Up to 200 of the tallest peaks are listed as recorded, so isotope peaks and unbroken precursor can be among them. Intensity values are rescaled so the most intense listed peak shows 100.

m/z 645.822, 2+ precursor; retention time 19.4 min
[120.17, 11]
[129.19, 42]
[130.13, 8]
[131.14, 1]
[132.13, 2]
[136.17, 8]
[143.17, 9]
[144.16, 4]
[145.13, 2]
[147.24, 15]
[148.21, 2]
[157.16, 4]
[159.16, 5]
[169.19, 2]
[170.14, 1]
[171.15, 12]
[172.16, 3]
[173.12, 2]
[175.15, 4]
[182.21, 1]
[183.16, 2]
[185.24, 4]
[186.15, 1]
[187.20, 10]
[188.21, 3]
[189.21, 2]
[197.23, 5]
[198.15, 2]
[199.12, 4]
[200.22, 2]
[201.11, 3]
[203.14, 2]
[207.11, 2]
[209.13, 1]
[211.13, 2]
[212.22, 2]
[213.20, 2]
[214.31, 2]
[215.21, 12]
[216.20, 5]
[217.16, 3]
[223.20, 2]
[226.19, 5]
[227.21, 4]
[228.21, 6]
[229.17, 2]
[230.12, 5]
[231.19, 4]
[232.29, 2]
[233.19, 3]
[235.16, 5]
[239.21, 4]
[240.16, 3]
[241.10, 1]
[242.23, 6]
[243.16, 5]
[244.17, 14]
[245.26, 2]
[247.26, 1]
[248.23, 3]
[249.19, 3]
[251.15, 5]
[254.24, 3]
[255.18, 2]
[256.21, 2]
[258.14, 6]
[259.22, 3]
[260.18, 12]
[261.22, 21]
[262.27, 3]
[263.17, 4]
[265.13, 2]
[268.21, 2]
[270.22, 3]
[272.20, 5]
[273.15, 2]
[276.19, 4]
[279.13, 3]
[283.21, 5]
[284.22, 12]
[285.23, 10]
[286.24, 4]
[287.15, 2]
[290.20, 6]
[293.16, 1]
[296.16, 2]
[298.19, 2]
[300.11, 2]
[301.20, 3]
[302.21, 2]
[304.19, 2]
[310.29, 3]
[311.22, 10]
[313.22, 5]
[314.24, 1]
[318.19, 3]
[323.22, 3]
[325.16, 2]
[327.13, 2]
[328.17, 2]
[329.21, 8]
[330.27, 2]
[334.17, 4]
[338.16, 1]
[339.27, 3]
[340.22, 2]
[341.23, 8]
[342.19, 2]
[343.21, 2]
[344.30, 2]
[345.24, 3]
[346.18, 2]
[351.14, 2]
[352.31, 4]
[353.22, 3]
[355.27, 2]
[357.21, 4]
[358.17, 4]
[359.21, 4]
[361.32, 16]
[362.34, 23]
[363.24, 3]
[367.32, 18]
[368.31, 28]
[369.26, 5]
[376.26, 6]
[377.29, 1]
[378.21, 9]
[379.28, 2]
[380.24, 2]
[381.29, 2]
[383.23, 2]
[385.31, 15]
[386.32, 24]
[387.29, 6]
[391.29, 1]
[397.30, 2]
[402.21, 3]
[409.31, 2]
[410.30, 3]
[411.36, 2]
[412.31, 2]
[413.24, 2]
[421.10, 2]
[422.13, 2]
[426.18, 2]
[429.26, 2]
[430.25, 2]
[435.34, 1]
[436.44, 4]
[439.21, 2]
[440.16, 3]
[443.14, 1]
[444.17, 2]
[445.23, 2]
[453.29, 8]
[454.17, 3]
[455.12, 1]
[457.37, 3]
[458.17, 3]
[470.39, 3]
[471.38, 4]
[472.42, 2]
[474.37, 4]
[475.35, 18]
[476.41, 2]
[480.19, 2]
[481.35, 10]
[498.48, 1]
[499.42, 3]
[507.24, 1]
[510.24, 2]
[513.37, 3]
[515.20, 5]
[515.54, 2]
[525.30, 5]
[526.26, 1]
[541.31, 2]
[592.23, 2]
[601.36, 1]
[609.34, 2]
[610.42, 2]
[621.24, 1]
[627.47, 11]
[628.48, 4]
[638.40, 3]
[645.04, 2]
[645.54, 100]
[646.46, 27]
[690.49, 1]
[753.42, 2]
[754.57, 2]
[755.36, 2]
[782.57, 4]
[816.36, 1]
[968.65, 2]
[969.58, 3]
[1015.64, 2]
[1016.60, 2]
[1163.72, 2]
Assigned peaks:
y1 147.24
y2 261.22
y3 376.26
y4 475.35
y5 638.40
y6 753.42
y8 1015.64
b2 276.19
b3 439.21
y1-H2O 129.19
y2-NH3 244.17
b2-H2O 258.14
a2 248.23
imm F 120.17
imm Y 136.17
y3 13C 377.29
y4 13C 476.41
Top hit: KFYVDYVDNK - 0.99
Molecular formula: C61H87N13O18
Calculated mass: 1289.6292 Da
Bonds covered: 8 of 9
From protein: Larval-specific very high density lipoprotein precursor (726182, A0A7M6UWP8)
Residues: 661-670
Measured neutral mass: 1289.629 Da
Order not fixed by the main ion series: K1-F2

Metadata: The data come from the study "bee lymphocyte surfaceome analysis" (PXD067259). The sample originates from Apis mellifera. The proteins had been digested by trypsin. How were the spectra acquired? On Orbitrap Exploris 240, using HCD. Low-resolution MS/MS; allow 0.5 m/z on fragment masses.